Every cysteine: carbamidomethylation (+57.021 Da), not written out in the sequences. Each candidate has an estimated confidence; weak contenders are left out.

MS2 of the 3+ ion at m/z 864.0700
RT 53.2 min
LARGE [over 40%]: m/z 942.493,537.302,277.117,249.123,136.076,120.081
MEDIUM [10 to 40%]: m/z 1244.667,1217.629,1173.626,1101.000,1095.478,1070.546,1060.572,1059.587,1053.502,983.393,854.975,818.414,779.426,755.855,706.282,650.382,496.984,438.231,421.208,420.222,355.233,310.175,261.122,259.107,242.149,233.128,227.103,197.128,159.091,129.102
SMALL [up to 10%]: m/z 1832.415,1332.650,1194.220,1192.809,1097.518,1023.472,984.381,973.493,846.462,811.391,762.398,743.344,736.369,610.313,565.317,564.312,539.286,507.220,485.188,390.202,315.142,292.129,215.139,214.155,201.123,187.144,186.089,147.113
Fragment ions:
m/z 147.11: y_1
m/z 310.18: y_2
m/z 438.23: y_3
m/z 537.30: y_4
m/z 650.38: y_5
m/z 779.43: y_6
m/z 942.49: y_7
m/z 1070.55: y_8
m/z 1217.63: y_9
m/z 1332.65: y_10
m/z 1101.00: y_17++
m/z 277.12: b_2
m/z 390.20: b_3
m/z 1095.48: b_9
m/z 129.10: y_1-H2O
m/z 420.22: y_3-H2O
m/z 421.21: y_3-NH3
m/z 762.40: y_6-NH3
m/z 259.11: b_2-H2O
m/z 249.12: a_2
m/z 186.09: AN internal
m/z 233.13: PY-CO internal
m/z 261.12: PY internal
m/z 292.13: QY internal
m/z 706.28: PYMANE internal
m/z 120.08: imm F
m/z 136.08: imm Y
Leading candidate: EFIPYMANEYN[+0.9840]FQYELVQYK, probability 0.45 or EFIPYMANEYNFQYELVQYK via the M+1 peak, probability 0.40
From protein: UDP-glucose:glycoprotein glucosyltransferase 1 (UGGT1, Q9NYU2)

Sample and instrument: The biological source of the sample is Homo sapiens. The digest was prepared with trypsin. Precursor fragmentation: HCD.